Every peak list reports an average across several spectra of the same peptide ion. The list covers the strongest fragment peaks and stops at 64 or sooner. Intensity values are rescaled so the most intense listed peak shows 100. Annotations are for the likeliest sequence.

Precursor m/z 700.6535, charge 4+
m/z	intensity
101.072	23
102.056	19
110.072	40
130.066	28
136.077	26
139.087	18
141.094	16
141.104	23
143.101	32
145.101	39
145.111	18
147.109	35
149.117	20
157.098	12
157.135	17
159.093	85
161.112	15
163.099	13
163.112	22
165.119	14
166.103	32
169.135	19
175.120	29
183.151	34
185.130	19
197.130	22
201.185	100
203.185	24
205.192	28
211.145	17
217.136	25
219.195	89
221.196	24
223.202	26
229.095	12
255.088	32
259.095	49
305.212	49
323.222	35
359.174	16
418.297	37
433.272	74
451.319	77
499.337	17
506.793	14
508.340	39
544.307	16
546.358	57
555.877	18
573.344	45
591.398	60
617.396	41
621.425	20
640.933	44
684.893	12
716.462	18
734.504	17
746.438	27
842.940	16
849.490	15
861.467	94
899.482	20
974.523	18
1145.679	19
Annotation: 451.319: y1 | 499.337: y3^2 | 555.877: y4^2 | 591.398: y5^2 | 640.933: y6^2 | 433.272: b1 | 546.358: b2 | 617.396: b3 | 746.438: b4 | 861.467: b5 | 359.174: internal-PFN | 101.072: imm(Q) | 102.056: imm(E) | 159.093: imm(W) | 305.212: cleaved tag
Candidate: (+304.21)-QLAEDPFNNWVALNK(+304.21)K(+304.21)
Estimated probability: 99%
PTMs: an iTRAQ 8-plex tag on the N-terminus, an iTRAQ 8-plex tag on K15 and an iTRAQ 8-plex tag on K16
Calculated monoisotopic mass: 2798.5847 Da
Backbone bonds with an ion: 10 of 15
Protein: Small ribosomal subunit protein bS1 (rpsA, P0AG67)
Location: 435-450
Species: Escherichia coli

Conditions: The material is from Escherichia coli. Method used for fragmentation: HCD.